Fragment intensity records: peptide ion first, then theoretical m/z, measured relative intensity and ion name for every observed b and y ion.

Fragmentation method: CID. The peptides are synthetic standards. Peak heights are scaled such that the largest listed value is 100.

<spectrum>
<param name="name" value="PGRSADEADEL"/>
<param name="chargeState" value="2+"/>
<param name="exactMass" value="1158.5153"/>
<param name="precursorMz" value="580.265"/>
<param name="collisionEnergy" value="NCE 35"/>
<mz>261.145 292.643 311.183 357.164 376.171 392.683 447.209 450.196 469.252 514.718 584.279 713.321 784.358 899.385 1028.428 1062.470</mz>
<ab>3 4 3 3 2 6 3 67 5 100 2 12 18 35 4 1</ab>
<annotation>"y2" "b6(2+)" "b3" "b7(2+)" "y3" "b8(2+)" "y4" "b9(2+)" "b5" "b10(2+)" "b6" "b7" "b8" "b9" "b10" "y10"</annotation>
</spectrum>

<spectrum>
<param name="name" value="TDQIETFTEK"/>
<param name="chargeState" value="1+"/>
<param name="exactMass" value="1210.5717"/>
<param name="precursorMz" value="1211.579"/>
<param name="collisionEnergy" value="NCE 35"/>
<mz>345.140 377.203 458.225 524.271 587.267 625.319 688.315 754.362 835.383 867.446 936.431 995.504 1065.474 1110.531</mz>
<ab>2 5 5 32 12 72 19 50 22 21 16 100 19 5</ab>
<annotation>"b3" "y3" "b4" "y4" "b5" "y5" "b6" "y6" "b7" "y7" "b8" "y8" "b9" "y9"</annotation>
</spectrum>

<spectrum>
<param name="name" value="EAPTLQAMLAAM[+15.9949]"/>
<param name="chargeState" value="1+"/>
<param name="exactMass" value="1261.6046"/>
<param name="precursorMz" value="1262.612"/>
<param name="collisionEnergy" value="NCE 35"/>
<mz>552.252 623.289 640.330 711.367 751.348 842.408 864.432 955.492 1026.529 1062.532 1097.566</mz>
<ab>3 4 3 5 5 18 4 61 100 33 99</ab>
<annotation>"y5" "y6" "b6" "b7" "y7" "b8" "y8" "b9" "b10" "y10" "b11"</annotation>
</spectrum>

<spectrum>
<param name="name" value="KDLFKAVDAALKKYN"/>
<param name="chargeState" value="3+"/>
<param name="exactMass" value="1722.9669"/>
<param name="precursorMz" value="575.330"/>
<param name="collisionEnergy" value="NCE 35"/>
<mz>244.129 296.124 333.203 357.213 368.721 401.745 404.240 424.219 459.258 461.753 494.777 504.282 511.287 530.295 546.806 552.314 586.837 610.854 632.377 650.885 665.398 684.388 703.414 714.932 736.435 740.930 796.464 798.443 802.482 807.472 917.509 922.499 988.546 1021.568 1059.583 1092.605 1172.667</mz>
<ab>3 3 3 3 3 3 35 6 8 4 6 6 4 3 10 15 2 7 5 7 12 17 4 4 7 37 13 100 3 10 14 5 1 1 1 2 3</ab>
<annotation>"b2" "y2" "y5(2+)" "b3" "y6(2+)" "b7(2+)" "y7(2+)" "y3" "b8(2+)" "y8(2+)" "b9(2+)" "b4" "y9(2+)" "b10(2+)" "y10(2+)" "y4" "b11(2+)" "y11(2+)" "b5" "b12(2+)" "y5" "y12(2+)" "b6" "b13(2+)" "y6" "y13(2+)" "b14(2+)" "y14(2+)" "b7" "y7" "b8" "y8" "b9" "y9" "b10" "y10" "b11"</annotation>
</spectrum>